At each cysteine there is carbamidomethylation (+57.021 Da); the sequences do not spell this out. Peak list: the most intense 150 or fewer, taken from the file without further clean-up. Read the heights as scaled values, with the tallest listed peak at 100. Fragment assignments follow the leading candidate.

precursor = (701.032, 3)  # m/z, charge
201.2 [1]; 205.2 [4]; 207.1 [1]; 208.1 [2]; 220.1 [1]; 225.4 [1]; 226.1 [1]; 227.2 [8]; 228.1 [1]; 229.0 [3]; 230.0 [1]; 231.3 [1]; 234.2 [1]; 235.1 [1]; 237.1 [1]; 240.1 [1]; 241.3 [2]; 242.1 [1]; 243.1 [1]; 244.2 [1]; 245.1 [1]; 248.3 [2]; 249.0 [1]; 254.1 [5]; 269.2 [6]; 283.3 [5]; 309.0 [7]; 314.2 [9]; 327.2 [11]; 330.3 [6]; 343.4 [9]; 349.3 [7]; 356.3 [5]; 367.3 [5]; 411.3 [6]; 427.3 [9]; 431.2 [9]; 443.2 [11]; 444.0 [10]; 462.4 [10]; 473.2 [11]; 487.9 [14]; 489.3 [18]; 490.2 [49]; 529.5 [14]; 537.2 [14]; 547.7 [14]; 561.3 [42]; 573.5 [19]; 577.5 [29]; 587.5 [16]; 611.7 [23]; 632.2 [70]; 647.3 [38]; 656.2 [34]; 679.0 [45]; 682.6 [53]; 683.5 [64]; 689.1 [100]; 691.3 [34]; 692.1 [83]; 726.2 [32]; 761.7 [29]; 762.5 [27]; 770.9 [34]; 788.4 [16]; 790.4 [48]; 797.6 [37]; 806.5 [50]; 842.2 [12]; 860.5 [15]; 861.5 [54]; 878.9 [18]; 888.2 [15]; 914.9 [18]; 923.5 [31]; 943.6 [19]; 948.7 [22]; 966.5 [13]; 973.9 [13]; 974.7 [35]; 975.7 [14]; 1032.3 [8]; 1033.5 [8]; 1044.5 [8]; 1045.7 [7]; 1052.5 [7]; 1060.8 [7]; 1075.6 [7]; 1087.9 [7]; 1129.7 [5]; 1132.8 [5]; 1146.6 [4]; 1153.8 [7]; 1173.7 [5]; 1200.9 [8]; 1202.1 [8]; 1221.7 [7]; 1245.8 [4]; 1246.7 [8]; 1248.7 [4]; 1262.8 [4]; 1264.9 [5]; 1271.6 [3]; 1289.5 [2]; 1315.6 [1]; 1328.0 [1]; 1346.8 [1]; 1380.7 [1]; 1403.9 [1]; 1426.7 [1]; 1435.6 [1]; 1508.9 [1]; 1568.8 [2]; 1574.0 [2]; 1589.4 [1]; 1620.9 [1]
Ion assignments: y3 327.2, b3 349.3, y9++ 431.2, b4 462.4, y4-NH3 473.2, y4 490.2, y5 561.3, y12-H2O++ 573.5, b11++ 577.5, y6 632.2, b13-H2O++ 647.3, b13++ 656.2, b16++ 770.9, y8 790.4, b17-H2O++ 797.6, b17++ 806.5, y9 861.5, b18-H2O++ 878.9, b18++ 888.2, b19-H2O++ or b19-NH3++ 914.9, b19++ 923.5, y10 948.7, b10 1052.5, y12-NH3 1146.6, b11 1153.8
Rank 1: K[Label:13C(6)15N(2)]IVICASTGNTSASAAAYAAR[Label:13C(6)15N(4)] (prob. 0.99)
Elemental formula: C75[13C]12H147N21[15N]6O30S
Calculated mass: 2100.0753 Da
Matched intensity: 41%
Bonds covered: 11 of 20
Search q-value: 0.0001
Residues the ladder does not order: K1-V3, C5-N10, S14-A15, A20-R21

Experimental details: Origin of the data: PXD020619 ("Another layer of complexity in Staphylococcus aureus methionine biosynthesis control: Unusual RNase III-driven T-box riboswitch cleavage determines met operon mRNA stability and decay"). In terms of species, the sample is from Staphylococcus aureus subsp. aureus str. Newman. Sample details: strain: Newman; material: cells; medium: chemically defined medium without methionine; treatment: methionine addition after methionine deprivation; dose: 10 mM methionine. Cleavage enzyme: trypsin. MS2 resolution: low (0.5 m/z tolerance).